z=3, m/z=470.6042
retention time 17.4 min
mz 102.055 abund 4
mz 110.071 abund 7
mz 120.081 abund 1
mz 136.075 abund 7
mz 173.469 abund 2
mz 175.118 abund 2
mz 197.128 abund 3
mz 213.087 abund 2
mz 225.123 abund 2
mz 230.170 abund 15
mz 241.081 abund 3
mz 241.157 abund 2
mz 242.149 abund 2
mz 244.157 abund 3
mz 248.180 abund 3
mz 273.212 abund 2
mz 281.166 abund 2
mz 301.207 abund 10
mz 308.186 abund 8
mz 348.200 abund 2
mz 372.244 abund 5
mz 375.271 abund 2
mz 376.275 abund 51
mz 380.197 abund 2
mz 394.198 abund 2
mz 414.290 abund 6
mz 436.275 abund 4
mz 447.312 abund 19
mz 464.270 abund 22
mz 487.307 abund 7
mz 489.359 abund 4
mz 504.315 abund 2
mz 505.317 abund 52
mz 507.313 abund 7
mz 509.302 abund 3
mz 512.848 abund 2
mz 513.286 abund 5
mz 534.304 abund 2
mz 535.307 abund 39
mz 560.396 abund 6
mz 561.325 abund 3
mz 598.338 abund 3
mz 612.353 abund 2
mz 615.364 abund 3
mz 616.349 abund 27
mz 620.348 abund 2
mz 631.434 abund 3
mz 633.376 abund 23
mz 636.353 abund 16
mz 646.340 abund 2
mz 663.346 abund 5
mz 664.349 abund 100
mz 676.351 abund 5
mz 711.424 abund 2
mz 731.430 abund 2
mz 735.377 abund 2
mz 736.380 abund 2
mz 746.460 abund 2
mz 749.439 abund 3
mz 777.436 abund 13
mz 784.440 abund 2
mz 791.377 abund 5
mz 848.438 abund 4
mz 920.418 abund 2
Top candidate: [TMT6plex]-AYAELQEK[TMT6plex]
Certainty: 0.99
Runners-up: none
Calculated monoisotopic mass: 1408.7968 Da; Bonds covered: 7 of 7; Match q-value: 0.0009; Species: Chaetomium thermophilum; Observed mass: 1408.791 Da; Order taken from the database: none
Labelled peaks: Imm-E at 102.055; Imm-Y at 136.075; tag ion at 230.170; LQ internal at 242.149; y2-H2O 2+ at 244.157; a1 at 273.212; b1 at 301.207; y3-H2O 2+ at 308.186; y1 at 376.275; a2 at 436.275; b2 at 464.270; y2-H2O at 487.307; y2 at 505.317; a3 at 507.313; b3 at 535.307; y3-H2O at 615.364; y3-NH3 at 616.349; y3 at 633.376; a4 at 636.353; b4-H2O at 646.340; b4 at 664.349; y4 at 746.460; a5 at 749.439; b5 at 777.436

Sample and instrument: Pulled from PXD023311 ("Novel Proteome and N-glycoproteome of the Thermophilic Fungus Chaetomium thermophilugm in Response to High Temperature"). Species of origin: Thermochaetoides thermophila. Sample conditions: strain: CGMCC 3.17990; material: mycelium; medium: CCM medium; time: 3 days growth; temperature: 30, 50 and 55 °C mixed in one TMT set; fraction: 11. Digest: trypsin. MS/MS on Q Exactive Plus, fragmentation by HCD.